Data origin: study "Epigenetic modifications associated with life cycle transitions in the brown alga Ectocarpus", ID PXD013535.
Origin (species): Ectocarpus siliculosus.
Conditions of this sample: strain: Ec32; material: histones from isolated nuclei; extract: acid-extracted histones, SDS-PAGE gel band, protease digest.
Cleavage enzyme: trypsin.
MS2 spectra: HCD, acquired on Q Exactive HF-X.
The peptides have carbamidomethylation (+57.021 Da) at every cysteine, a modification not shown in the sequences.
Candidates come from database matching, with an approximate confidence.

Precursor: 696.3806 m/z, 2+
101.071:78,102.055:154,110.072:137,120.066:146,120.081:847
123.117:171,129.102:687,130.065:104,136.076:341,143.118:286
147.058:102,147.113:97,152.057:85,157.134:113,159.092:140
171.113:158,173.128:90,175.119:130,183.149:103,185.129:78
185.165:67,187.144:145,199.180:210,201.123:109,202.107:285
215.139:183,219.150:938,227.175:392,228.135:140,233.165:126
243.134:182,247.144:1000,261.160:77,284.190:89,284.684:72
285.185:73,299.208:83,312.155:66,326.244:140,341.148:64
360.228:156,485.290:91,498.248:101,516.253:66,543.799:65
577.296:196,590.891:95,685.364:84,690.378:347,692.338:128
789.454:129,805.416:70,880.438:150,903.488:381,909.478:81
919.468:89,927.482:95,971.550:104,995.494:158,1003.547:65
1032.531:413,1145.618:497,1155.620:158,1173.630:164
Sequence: VFLENVIRDSVT
Conf.: 99%
Modified residues: none
Calculated monoisotopic mass: 1390.7456 Da
Error: +0.7 ppm
Share of listed intensity explained: 51%
Bonds covered: 9 of 11
Observed mass: 1390.747 Da
Residues whose order the peaks leave open: V1-F2, R8-D9
Labelled peaks: y1 at 120.066, y5 at 577.296, y6 at 690.378, y7 at 789.454, y8 at 903.488, y9 at 1032.531, y10 at 1145.618, b2 at 247.144, b3 at 360.228, b9++ at 543.799, b10 at 1173.630, y1-H2O at 102.055, y2-H2O at 201.123, b6-NH3 at 685.364, b10-H2O at 1155.620, a2 at 219.150, int(LE-CO) at 215.139, int(FL-CO) at 233.165, int(LE) at 243.134, int(FL) at 261.160, imm F at 120.081